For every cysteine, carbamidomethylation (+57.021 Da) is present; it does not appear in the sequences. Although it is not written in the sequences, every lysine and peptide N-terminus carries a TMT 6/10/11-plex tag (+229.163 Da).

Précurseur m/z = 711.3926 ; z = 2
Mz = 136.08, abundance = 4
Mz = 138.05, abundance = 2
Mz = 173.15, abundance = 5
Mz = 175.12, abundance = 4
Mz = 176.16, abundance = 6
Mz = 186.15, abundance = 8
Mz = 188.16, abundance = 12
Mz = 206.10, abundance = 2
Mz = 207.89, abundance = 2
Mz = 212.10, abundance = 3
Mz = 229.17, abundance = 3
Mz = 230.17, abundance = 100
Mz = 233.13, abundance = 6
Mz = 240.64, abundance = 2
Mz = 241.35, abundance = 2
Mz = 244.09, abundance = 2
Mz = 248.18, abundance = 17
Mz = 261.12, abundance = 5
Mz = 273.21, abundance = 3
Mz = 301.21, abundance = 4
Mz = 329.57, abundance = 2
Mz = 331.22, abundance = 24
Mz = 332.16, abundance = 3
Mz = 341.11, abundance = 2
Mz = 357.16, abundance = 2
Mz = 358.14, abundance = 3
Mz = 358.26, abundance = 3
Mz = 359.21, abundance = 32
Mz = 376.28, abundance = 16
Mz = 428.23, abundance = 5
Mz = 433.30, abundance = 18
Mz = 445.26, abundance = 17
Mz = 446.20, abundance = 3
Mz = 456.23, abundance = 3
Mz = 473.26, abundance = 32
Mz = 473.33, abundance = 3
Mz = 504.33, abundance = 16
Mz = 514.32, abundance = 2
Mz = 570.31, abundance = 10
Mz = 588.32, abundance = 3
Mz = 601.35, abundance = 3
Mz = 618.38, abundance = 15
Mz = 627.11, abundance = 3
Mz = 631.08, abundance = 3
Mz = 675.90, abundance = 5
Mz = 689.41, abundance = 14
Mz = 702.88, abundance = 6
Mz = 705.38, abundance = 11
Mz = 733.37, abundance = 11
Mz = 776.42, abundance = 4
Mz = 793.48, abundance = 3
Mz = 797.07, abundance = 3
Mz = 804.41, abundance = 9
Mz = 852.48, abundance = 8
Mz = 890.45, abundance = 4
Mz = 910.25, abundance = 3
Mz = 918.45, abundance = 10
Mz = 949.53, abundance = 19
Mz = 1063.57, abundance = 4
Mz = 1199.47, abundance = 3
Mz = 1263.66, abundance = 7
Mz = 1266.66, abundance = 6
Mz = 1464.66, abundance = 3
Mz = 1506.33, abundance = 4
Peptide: ENPYANAGK
Match probability: 0.99
Competing matches: none
Mass error: -0.7 ppm; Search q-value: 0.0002; Protein: Pre-mRNA-splicing factor SLU7 (Slu7, Q80ZG5); Position in protein: 294-302; Species: Rattus norvegicus
What each peak is:
136.08  imm(Y)
212.10  int NP
230.17  cleaved tag
233.13  int PY-CO
261.12  int PY
331.22  a1
332.16  int PYA
358.26  y1-H2O
359.21  b1
376.28  y1
433.30  y2
445.26  a2
446.20  int NPYA
456.23  b2-NH3
473.26  b2
504.33  y3
570.31  b3
601.35  y4-NH3
618.38  y4
689.41  y5
702.88  precursor-NH3^2+
705.38  a4
733.37  b4
776.42  a5
804.41  b5
852.48  y6
890.45  a6
918.45  b6
949.53  y7
1063.57  y8

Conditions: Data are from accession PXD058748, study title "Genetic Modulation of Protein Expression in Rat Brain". The sample was sourced from Rattus norvegicus. The sample: material: whole brain. The peptides result from digestion with trypsin. The instrument in this experiment was Orbitrap Fusion; ions were fragmented by HCD.